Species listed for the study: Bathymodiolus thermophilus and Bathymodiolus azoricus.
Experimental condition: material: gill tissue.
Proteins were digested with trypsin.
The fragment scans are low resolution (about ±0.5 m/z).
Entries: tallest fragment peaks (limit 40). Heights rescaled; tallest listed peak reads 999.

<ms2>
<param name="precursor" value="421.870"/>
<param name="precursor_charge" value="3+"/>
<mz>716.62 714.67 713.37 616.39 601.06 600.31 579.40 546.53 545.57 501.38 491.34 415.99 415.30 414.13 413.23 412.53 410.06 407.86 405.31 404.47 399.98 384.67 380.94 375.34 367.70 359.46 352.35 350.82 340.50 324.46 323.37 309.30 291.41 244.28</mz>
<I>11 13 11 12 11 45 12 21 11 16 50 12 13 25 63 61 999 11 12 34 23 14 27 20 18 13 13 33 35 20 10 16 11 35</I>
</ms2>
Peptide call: HNDYSTGAAISK
Probability correct: 90%
Modifications: none; Intensity explained: 6%; Bond coverage: 1 of 11; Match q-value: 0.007
Interpreted peaks: b5-NH3 600.31, b6-H2O^2 350.82, y7^2 324.46